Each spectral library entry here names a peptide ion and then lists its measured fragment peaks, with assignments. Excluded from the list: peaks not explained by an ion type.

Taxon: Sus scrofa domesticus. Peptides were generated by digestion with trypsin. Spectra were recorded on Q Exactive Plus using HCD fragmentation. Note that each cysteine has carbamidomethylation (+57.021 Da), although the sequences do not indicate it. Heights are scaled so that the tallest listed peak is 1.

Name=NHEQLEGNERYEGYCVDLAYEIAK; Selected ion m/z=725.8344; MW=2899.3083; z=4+
# mass/charge | height | Ion
102.055 | 0.09 | imm E
110.071 | 0.12 | imm H
129.102 | 0.18 | y1-H2O
133.043 | 0.89 | imm C(cam)
136.076 | 1.00 | imm Y
147.112 | 0.22 | y1
201.123 | 0.31 | y2-NH3
215.103 | 0.09 | internal VD
215.139 | 0.54 | internal LE-CO
218.150 | 0.18 | y2
229.118 | 0.17 | internal DL
235.083 | 0.18 | b2-NH3
243.134 | 0.09 | internal LE
252.109 | 0.57 | b2
293.113 | 0.22 | internal YE
300.155 | 0.13 | internal LEG
331.233 | 0.34 | y3
364.149 | 0.18 | internal AYE
375.133 | 0.24 | internal CVD
381.151 | 0.16 | b3
460.275 | 0.18 | y4
477.232 | 0.14 | internal LAYE
492.184 | 0.09 | b4-NH3
509.210 | 0.24 | b4
622.292 | 0.19 | b5
623.339 | 0.75 | y5
685.805 | 0.12 | b11^2+
694.375 | 0.98 | y6
734.310 | 0.09 | b6-NH3
750.328 | 0.23 | b12^2+
770.324 | 0.17 | b13-NH3^2+
778.839 | 0.74 | b13^2+
807.459 | 0.41 | y7
851.852 | 0.14 | b14-NH3^2+
860.369 | 0.85 | b14^2+
922.397 | 0.10 | b8
922.484 | 0.95 | y8
940.385 | 0.44 | b15^2+
1021.555 | 0.33 | y9
1038.424 | 0.08 | b17-H2O^2+
1038.919 | 0.14 | b17-NH3^2+
1047.433 | 0.40 | b17^2+
Match confidence: 99%